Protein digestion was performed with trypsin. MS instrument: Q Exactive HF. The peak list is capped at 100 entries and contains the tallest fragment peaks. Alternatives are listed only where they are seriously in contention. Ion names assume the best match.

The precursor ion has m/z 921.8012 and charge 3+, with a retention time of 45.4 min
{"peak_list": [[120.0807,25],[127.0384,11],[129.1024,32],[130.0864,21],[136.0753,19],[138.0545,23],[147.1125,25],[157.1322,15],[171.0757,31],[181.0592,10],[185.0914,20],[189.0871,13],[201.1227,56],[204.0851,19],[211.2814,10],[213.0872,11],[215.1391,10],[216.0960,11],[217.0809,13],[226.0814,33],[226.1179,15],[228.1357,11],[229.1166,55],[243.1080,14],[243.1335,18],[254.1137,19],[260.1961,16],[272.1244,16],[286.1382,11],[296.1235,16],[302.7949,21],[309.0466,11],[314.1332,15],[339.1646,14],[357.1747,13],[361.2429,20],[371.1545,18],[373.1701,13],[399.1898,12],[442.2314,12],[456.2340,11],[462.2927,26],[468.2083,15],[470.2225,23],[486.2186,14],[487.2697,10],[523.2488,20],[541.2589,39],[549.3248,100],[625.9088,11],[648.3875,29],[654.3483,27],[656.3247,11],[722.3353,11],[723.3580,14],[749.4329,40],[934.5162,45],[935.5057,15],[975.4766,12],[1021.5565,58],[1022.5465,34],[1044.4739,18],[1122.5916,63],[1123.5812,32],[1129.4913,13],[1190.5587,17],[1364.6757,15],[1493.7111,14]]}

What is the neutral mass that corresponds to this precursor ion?
It comes to 2762.382 Da, via (m/z − 1.00728) × 3.

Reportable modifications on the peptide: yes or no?
Nope.

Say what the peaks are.
y1 +K = 147.1125, y2 +L = 260.1961, y3 +T = 361.2429, y4 +T = 462.2927, y5 +S = 549.3248, y6 +V = 648.3875, y7 +T = 749.4329, y9 +GQ = 934.5162, y10 +S = 1021.5565, y11 +T = 1122.5916, y13 +NQ = 1364.6757, b2 +VE = 229.1166, b11 = 1044.4739, y1-H2O = 129.1024, y1-NH3 = 130.0864, b4-H2O = 399.1898, b5-H2O = 486.2186, a2 = 201.1227, internal ST-H2O = 171.0757, internal SP = 185.0914, internal ST = 189.0871, internal TL = 215.1391, internal ES = 217.0809, internal NQ = 243.1080, internal IE = 243.1335, internal SPS-H2O = 254.1137, internal SPS = 272.1244, internal TSP = 286.1382, internal PSE-H2O = 296.1235, internal PSE = 314.1332, internal IEN-H2O = 339.1646, internal IEN = 357.1747, internal PSEG = 371.1545, internal STSP = 373.1701, internal PSEGV = 470.2225, internal PSEGVA = 541.2589

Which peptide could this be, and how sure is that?
VESTSPSEGVAIIENQTSGQTVSTTLK [0.99]